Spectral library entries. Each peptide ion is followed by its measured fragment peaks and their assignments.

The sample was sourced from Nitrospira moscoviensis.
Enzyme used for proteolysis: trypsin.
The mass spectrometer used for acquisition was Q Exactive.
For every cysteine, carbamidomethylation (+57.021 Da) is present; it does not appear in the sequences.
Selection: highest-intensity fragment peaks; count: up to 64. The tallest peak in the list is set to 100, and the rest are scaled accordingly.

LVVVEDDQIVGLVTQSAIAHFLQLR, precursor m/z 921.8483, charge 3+
197.128 6
199.143 18 (int VV)
201.122 5 (int VT)
211.143 5
213.159 100 (b2)
229.117 8 (int VE)
244.091 11 (int DQ)
267.206 7
268.164 3
270.180 15 (int IVG)
288.202 5 (y2)
312.227 45 (b3)
328.185 5 (int VVE)
342.092 7
342.202 4
344.145 4 (int VED)
353.217 4
357.174 7 (int DQI)
359.118 18 (int DDQ)
367.232 8
383.302 4 (a4)
411.298 5 (b4)
416.260 8 (y3)
441.271 5
456.241 4 (int DQIV)
459.169 5 (int VEDD)
466.298 4
470.150 7
472.202 9 (int DDQI)
488.161 11 (int EDDQ)
529.343 9 (y4)
571.270 4
583.229 5
584.225 3
587.227 8
601.241 7
676.412 18 (y5)
683.292 3
686.290 4
692.885 9 (y12²⁺)
700.311 8
742.419 6 (y13²⁺)
799.361 5
813.470 23 (y6)
827.470 15 (y15²⁺)
868.487 4 (y16-NH3²⁺)
877.005 11 (y16²⁺)
877.505 13 (y16²⁺ iso1)
884.506 33 (y7)
898.444 4 (b8)
933.536 6
989.568 4
997.588 19 (y8)
1068.627 16 (y9)
1155.658 29 (y10)
1177.632 4
1266.699 3 (y11-NH3)
1283.716 18 (y11)
1384.764 45 (y12)
1442.819 7
1483.828 24 (y13)
1596.914 5 (y14)
1653.939 33 (y15)
1753.005 18 (y16)
Estimated confidence: confident